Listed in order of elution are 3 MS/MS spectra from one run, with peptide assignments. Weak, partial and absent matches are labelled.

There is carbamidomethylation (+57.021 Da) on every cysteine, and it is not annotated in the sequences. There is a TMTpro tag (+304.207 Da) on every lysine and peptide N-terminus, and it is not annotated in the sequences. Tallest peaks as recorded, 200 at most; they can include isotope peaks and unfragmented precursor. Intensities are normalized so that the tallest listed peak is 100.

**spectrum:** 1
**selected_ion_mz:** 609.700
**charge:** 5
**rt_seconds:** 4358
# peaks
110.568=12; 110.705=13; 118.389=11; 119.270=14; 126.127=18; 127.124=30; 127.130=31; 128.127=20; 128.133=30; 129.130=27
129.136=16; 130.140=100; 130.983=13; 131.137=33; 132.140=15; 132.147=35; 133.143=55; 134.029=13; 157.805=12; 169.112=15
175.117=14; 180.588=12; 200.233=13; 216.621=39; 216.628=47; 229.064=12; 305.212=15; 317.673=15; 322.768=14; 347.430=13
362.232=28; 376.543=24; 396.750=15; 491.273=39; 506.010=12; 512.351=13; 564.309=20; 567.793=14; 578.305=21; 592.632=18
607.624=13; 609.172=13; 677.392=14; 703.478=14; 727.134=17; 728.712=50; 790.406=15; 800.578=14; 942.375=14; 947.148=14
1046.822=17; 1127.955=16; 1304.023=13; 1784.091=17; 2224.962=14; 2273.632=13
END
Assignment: GESGQSTNREQDLLS(ph)HEQKGR
Est. probability: 0.90
Observed mass: 3043.464 Da
What each peak is: [(126.127, "reporter"), (127.124, "reporter"), (127.130, "reporter"), (128.127, "reporter"), (128.133, "reporter"), (129.130, "reporter"), (129.136, "reporter"), (130.140, "reporter"), (131.137, "reporter"), (132.140, "reporter"), (132.147, "reporter"), (133.143, "reporter"), (175.117, "y(1)"), (305.212, "intact tag"), (362.232, "b(1)"), (396.750, "y(4)(2+)"), (491.273, "b(2)"), (564.309, "y(7)-H3PO4(2+)"), (578.305, "b(3)"), (677.392, "y(9)-H3PO4(2+)")]

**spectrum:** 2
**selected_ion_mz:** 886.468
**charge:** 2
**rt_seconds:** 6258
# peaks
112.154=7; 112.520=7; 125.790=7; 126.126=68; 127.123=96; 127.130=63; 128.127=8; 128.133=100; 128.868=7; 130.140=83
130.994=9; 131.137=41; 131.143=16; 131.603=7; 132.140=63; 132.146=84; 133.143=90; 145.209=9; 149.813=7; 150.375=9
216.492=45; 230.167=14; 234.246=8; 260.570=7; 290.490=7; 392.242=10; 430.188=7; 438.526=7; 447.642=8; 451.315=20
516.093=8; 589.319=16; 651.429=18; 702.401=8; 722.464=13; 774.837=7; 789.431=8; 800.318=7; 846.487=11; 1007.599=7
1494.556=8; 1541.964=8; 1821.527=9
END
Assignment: SQS(ph)LSYASLK
Est. probability: 0.85
Alternatives: SQSLS(ph)YASLK (confidence 0.10)
The doubt is over which residue is modified.
Observed mass: 1770.921 Da
What each peak is (best match): [(126.126, "reporter"), (127.123, "reporter"), (127.130, "reporter"), (128.127, "reporter"), (128.133, "reporter"), (130.140, "reporter"), (131.137, "reporter"), (131.143, "reporter"), (132.140, "reporter"), (132.146, "reporter"), (133.143, "reporter"), (392.242, "b(1)"), (451.315, "y(1)"), (589.319, "b(3)-H3PO4"), (651.429, "y(3)"), (702.401, "b(4)-H3PO4"), (722.464, "y(4)"), (789.431, "b(5)-H3PO4")]

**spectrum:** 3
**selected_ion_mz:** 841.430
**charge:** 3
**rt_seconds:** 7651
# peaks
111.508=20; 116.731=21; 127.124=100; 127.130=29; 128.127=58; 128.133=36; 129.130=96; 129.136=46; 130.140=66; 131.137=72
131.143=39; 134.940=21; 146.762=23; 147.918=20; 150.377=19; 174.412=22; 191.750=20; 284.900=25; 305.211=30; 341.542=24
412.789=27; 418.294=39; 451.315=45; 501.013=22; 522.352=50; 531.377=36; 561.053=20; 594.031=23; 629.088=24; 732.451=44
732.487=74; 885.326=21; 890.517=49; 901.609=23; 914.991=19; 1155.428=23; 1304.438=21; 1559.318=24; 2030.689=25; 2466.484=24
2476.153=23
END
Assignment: IISNASCT(ph)TNCLAPLAK
Est. probability: 0.45
Alternatives: IISNASCTT(ph)NCLAPLAK (confidence 0.40)
The doubt is over which residue is modified.
Observed mass: 2521.268 Da
What each peak is (best match): [(127.124, "reporter"), (127.130, "reporter"), (128.127, "reporter"), (128.133, "reporter"), (129.130, "reporter"), (129.136, "reporter"), (130.140, "reporter"), (131.137, "reporter"), (131.143, "reporter"), (305.211, "intact tag"), (418.294, "b(1)"), (451.315, "y(1)"), (522.352, "y(2)"), (531.377, "b(2)"), (732.451, "b(4)"), (732.487, "y(4)"), (890.517, "b(6)")]

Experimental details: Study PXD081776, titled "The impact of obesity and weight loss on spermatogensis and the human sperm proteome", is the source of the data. The material is from Homo sapiens. The proteins underwent trypsin digestion. Instrument: Q Exactive, HCD.